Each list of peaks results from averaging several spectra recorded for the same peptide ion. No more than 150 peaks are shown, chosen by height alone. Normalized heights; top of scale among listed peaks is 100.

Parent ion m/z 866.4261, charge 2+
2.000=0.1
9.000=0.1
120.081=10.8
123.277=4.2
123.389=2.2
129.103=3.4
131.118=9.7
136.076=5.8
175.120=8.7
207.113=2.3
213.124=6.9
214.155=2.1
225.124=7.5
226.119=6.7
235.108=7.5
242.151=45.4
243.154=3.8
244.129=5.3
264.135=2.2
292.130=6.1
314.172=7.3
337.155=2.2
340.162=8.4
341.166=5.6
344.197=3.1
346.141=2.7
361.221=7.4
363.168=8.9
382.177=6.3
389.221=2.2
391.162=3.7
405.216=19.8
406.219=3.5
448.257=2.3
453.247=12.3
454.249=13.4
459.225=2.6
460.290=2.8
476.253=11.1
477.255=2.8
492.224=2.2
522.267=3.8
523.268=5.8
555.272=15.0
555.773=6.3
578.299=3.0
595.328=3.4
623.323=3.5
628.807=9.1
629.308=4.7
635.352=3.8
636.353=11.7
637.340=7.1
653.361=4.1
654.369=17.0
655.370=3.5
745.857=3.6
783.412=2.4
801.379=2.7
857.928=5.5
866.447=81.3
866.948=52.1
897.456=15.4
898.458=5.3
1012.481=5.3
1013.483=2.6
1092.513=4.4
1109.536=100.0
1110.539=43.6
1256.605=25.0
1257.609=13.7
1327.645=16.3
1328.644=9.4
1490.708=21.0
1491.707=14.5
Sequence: IQYAFPDNEGHVSVR
Estimated confidence: 0.99
Mods: none
Formula: C77H114N22O24
Calculated monoisotopic mass: 1730.8376 Da
Matched intensity: 66%
From protein: DNA damage-inducible protein I (dinI, P0ABR1)
Residues: 29-43
Taxon: Escherichia coli
Residues whose order the peaks leave open: I1-Q2, G10-H11, S13-V14
Fragment annotation: 120.081 [imm(F)]; 136.076 [imm(Y)]; 175.120 [y1]; 207.113 [YA-CO internal]; 214.155 [a2]; 225.124 [b2-NH3]; 235.108 [YA internal]; 242.151 [b2]; 243.154 [b2 isotope]; 264.135 [QY-CO internal]; 292.130 [QY internal]; 344.197 [y3-NH3]; 361.221 [y3]; 363.168 [QYA internal]; 382.177 [YAF internal]; 405.216 [b3]; 406.219 [b3 isotope]; 448.257 [a4]; 459.225 [b4-NH3]; 460.290 [y4]; 476.253 [b4]; 477.255 [b4 isotope]; 555.272 [y10++]; 555.773 [y10++ isotope]; 595.328 [a5]; 623.323 [b5]; 628.807 [y11++]; 629.308 [y11++ isotope]; 637.340 [y6-NH3]; 654.369 [y6]; 655.370 [y6 isotope]; 745.857 [y13++]; 783.412 [y7]; 801.379 [y14-NH3++]; 897.456 [y8]; 898.458 [y8 isotope]; 1012.481 [y9]; 1013.483 [y9 isotope]; 1092.513 [y10-NH3]; 1109.536 [y10]; 1110.539 [y10 isotope]; 1256.605 [y11]; 1257.609 [y11 isotope]; 1327.645 [y12]; 1328.644 [y12 isotope]; 1490.708 [y13]; 1491.707 [y13 isotope]

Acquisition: Material from Escherichia coli was analysed. Spectra were acquired by HCD fragmentation.